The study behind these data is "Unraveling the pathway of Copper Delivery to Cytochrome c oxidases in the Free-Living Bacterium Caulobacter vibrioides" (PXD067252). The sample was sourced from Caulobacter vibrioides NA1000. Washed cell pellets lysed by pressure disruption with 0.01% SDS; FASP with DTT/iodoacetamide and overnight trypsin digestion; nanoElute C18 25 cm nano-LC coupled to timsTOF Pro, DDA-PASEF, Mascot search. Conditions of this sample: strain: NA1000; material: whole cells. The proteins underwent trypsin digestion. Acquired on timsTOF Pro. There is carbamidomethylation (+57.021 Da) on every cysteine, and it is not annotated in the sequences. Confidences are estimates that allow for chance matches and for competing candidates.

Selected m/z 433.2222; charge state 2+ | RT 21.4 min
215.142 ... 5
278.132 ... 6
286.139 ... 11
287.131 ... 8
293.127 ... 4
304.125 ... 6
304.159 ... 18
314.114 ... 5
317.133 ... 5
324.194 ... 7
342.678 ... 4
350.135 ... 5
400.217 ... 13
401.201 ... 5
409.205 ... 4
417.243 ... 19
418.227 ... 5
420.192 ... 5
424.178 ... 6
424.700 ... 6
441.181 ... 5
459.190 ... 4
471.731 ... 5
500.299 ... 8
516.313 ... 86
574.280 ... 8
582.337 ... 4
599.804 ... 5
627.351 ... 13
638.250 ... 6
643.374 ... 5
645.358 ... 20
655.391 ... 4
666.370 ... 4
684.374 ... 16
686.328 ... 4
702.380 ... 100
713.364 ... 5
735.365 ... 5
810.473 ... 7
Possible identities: {"YGEVLER": 0.99}
PTMs: none; Calculated monoisotopic mass: 864.4341 Da; Mass error: -4.9 ppm; Bonds covered: 5 of 6; Organism: Caulobacter vibrioides; Neutral mass: 864.430 Da; Order taken from the database: E6-R7
Fragment assignments:
y2 304.159
y3 417.243
y4 516.313
y5 645.358
y6 702.380
b3 350.135
y2-NH3 287.131
y3-NH3 400.217
y5-H2O 627.351
y6-H2O 684.374
internal GEV 286.139